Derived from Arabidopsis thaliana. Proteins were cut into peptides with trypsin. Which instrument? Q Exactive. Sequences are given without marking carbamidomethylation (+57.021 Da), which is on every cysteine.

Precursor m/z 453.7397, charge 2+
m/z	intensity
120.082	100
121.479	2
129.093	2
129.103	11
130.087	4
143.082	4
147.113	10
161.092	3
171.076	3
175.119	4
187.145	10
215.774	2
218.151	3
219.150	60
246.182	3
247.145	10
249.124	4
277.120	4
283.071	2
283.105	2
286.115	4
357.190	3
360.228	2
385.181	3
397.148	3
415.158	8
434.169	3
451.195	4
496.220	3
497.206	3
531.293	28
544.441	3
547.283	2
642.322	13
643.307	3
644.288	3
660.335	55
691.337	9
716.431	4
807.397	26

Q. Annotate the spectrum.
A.
y1 +K: 147.113
y2 +V: 246.182
y3 +N: 360.228
y5 +GN: 531.293
y6 +E: 660.335
y7 +F: 807.397
b2 +VF: 247.145
y1-H2O: 129.103
y1-NH3: 130.087
y6-H2O: 642.322
y6-NH3: 643.307
a2: 219.150
int(FE-CO): 249.124
int(FE): 277.120
int(GNN): 286.115
int(EGNN): 415.158
F immonium: 120.082

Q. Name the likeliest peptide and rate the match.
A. VFEGNNVK
How sure: confident, 99%

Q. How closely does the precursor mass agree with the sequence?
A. Calculation gives m/z 453.7376, hence an error of +4.6 ppm.

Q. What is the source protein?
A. AmmeMemoRadiSam system protein B (At2g25280, Q9SIR5), residues 141 to 148.